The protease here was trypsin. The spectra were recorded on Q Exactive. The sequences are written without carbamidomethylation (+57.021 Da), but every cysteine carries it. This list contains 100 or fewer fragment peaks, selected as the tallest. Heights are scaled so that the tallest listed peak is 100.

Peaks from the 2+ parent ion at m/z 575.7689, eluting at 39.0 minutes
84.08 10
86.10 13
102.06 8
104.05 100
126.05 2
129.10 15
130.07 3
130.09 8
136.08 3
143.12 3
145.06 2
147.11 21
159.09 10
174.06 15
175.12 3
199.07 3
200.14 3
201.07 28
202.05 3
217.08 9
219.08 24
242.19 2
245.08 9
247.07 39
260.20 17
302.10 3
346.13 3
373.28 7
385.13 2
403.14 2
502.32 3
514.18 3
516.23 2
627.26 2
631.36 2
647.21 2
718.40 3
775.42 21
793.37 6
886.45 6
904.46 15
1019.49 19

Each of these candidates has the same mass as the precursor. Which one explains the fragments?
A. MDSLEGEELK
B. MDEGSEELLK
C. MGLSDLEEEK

B fits best. b and y ions that find a matching peak: 5 for A, 10 for B and 2 for C.

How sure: 0.99
Ion assignments: 104.05 is immonium M, 247.07 is b2, 219.08 is a2, 775.42 is y7, 147.11 is y1, 1019.49 is y9, 260.20 is y2, 129.10 is y1-H2O, 904.46 is y8, 86.10 is immonium L/I, 84.08 is immonium K-NH3, 245.08 is internal DE, 217.08 is internal SE, 130.09 is y1-NH3, 102.06 is immonium E, 373.28 is y3, 886.45 is y8-H2O, 302.10 is internal DEG, 199.07 is internal SE-H2O, 718.40 is y6, 502.32 is y4, 346.13 is internal SEE, 145.06 is internal GS, 403.14 is internal EGSE, 631.36 is y5, 242.19 is y2-H2O